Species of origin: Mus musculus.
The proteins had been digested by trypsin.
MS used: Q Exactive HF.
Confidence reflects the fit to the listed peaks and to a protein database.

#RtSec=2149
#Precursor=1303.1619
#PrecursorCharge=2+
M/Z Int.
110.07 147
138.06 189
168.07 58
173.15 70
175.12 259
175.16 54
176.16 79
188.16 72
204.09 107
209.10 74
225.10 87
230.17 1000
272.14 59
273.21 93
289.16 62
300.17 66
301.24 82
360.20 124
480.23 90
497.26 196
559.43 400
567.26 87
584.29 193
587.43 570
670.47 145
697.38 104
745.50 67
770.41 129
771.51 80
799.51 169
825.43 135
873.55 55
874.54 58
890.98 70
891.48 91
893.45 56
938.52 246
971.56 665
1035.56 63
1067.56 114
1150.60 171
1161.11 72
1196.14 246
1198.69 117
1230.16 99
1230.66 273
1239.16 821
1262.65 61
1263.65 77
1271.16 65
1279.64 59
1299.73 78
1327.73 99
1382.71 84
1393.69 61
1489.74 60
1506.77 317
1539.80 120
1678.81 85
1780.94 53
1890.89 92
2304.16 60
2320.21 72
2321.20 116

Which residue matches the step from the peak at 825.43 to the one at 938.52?
The gap equals 113.09 and corresponds to leucine or isoleucine (L/I), which has a residue mass of 113.08.

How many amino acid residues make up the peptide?
Number of residues: 18.

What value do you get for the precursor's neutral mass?
That works out to 2604.309 Da: (m/z − 1.00728) × 2.

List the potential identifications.
(tmt)-K(tmt)M(ox)EGDLNEM(ox)EIQLSHANR - firm

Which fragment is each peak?
- 175.12: y1
- 289.16: y2
- 360.20: y3
- 497.26: y4
- 584.29: y5
- 697.38: y6
- 825.43: y7
- 938.52: y8
- 1067.56: y9
- 587.43: b1
- 1035.56: b5
- 272.14: y2-NH3
- 480.23: y4-NH3
- 567.26: y5-NH3
- 1150.60: y10-CH4SO
- 1279.64: y11-CH4SO
- 1393.69: y12-CH4SO
- 1506.77: y13-CH4SO
- 1678.81: y15-CH4SO
- 670.47: b2-CH4SO
- 799.51: b3-CH4SO
- 971.56: b5-CH4SO
- 1198.69: b7-CH4SO
- 1327.73: b8-CH4SO
- 559.43: a1
- 1271.16: precursor-CH4SO^2
- 110.07: H immonium
- 230.17: tag ion

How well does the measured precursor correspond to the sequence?
Calc. m/z 1303.1594, error +1.9 ppm.